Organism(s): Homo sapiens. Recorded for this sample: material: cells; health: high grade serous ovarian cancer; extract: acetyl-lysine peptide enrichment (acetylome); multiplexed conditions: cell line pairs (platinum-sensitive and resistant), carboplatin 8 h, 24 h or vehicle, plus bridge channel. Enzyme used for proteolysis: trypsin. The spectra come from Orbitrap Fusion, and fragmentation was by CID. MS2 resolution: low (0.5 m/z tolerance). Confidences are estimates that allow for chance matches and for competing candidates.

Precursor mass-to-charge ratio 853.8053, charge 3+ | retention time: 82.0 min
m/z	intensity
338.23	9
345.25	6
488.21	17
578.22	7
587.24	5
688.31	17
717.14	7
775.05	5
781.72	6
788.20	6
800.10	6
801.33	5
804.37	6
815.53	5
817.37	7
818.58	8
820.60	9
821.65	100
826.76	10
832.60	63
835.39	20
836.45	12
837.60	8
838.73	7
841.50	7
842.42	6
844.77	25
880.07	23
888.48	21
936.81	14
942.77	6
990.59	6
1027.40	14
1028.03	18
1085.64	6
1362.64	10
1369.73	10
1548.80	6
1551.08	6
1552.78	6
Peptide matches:
- [+229.1629]-M[+15.9949]GLEVIPVTSTTNK[+42.0106]ITVQQGR, fairly high, 90%
Mass error: -0.0 ppm; Cleavages seen: 8 of 20; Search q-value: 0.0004; Protein match: Isoform 3 of Pre-mRNA 3'-end-processing factor FIP1 (FIP1L1, Q6UN15-3); Taxon: Homo sapiens; Neutral mass: 2558.394 Da; Residues whose order the peaks leave open: M1-E4, V5-I6, V8-T12, N13-K14, Q18-R21
Assignments:
y4 488.21
y5 587.24
y6 688.31
y14++ 788.20
b14++ 880.07
b6 888.48
b15++ 936.81
y17++ 942.77
b17-H2O++ 1027.40
y9 1085.64